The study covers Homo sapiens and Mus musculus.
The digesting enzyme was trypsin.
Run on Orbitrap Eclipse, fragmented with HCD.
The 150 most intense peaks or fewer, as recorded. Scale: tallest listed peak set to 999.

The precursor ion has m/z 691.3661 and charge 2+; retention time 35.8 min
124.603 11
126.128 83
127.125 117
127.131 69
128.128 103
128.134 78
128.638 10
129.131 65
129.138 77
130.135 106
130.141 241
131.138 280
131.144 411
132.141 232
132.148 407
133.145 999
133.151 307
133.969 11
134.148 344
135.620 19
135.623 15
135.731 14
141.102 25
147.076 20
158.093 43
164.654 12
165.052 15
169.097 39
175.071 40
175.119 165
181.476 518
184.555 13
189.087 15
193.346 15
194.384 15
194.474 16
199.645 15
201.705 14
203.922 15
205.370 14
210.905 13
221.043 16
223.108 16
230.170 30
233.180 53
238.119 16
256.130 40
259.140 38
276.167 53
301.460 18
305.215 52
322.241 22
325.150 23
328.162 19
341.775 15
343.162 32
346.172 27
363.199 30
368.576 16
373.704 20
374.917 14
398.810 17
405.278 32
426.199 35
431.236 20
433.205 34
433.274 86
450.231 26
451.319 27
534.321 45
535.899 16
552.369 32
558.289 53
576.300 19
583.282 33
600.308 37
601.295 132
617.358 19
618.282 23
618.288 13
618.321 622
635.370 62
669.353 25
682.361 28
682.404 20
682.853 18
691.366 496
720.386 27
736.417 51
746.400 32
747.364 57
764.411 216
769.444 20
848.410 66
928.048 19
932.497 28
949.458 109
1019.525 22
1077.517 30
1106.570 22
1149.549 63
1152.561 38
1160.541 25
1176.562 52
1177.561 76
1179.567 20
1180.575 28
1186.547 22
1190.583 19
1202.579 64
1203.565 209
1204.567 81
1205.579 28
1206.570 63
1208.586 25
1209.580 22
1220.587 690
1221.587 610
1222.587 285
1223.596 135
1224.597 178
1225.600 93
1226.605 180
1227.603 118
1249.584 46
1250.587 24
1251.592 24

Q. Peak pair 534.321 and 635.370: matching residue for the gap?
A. Difference 101.049, in line with threonine (T) (residue mass 101.048).

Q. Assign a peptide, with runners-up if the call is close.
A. [TMTpro]-QTTEPASSTR
Confidence: high

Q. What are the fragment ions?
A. 175.12 y1 +R, 276.17 y2 +T, 363.20 y3 +S, 450.23 y4 +S, 618.32 y6 +PA, 747.36 y7 +E, 848.41 y8 +T, 949.46 y9 +T, 433.27 b1 +[TMTpro]-Q, 534.32 b2 +T, 635.37 b3 +T, 764.41 b4 +E, 932.50 b6 +PA, 1019.53 b7 +S, 1106.57 b8 +S, 158.09 y1-NH3, 259.14 y2-NH3, 346.17 y3-NH3, 433.21 y4-NH3, 600.31 y6-H2O, 601.30 y6-NH3, 617.36 b3-H2O, 746.40 b4-H2O, 1190.58 b9-NH3, 405.28 a1, 736.42 a4, 682.36 precursor-H2O^2, 682.85 precursor-NH3^2, 691.37 precursor^2, 238.12 internal PAS-H2O, 256.13 internal PAS, 343.16 internal PASS, 305.22 cleaved tag, 126.13 reporter ion, 127.13 reporter ion, 127.13 reporter ion, 128.13 reporter ion, 128.13 reporter ion, 129.13 reporter ion, 129.14 reporter ion, 130.14 reporter ion, 130.14 reporter ion, 131.14 reporter ion, 131.14 reporter ion, 132.14 reporter ion, 132.15 reporter ion, 133.15 reporter ion, 133.15 reporter ion, 134.15 reporter ion